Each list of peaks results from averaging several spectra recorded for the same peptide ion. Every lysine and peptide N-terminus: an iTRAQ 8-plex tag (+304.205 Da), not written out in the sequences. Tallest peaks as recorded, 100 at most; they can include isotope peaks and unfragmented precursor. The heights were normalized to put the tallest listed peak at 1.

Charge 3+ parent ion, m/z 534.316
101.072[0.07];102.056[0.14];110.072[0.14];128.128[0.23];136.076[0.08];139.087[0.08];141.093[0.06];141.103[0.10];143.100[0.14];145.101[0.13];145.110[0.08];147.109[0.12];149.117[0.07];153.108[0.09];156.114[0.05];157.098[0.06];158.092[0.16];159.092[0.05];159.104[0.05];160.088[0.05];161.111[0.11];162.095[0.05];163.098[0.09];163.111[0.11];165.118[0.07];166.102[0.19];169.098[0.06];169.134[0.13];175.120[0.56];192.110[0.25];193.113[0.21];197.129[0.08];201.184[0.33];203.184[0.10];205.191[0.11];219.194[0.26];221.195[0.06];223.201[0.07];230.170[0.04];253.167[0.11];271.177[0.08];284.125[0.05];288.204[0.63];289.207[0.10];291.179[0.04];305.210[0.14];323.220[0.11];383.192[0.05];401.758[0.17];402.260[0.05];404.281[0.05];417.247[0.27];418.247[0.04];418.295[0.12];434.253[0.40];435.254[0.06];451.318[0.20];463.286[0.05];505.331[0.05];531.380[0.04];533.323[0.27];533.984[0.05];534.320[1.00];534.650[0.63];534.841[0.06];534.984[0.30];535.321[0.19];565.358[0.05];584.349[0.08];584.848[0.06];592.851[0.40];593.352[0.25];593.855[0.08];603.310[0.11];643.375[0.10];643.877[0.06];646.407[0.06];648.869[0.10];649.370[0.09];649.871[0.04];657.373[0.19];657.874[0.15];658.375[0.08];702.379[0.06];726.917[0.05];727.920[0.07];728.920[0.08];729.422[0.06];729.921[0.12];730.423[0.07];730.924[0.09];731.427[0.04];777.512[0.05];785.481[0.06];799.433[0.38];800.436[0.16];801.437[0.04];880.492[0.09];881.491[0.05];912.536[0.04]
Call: EVLRPVADELR, 99%
Mods: only the fixed ones
Formula: C63[13C]7H121N20[15N]O21
Monoisotopic mass: 1599.9251 Da
Bond coverage: 8 of 10
Peak labels:
102.056,imm E
158.092,y1-NH3
159.092,y1-NH3 isotope
175.120,y1
271.177,y2-NH3
288.204,y2
289.207,y2 isotope
305.210,intact tag
383.192,int(PVAD)
401.758,b4^2
402.260,b4^2 isotope
417.247,y3
418.247,y3 isotope
434.253,b1
435.254,b1 isotope
505.331,a2
534.320,prec^3
534.650,prec^3 isotope
534.984,prec^3 2nd isotope
535.321,prec^3 3rd isotope
584.349,y10^2
584.848,y10^2 isotope
592.851,b8^2
593.352,b8^2 isotope
593.855,b8^2 2nd isotope
603.310,y5
646.407,b3
657.373,b9^2
657.874,b9^2 isotope
658.375,b9^2 2nd isotope
702.379,y6
785.481,b4-NH3
799.433,y7
800.436,y7 isotope
801.437,y7 2nd isotope

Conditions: Source organism: Escherichia coli. The peptide ions were fragmented by HCD.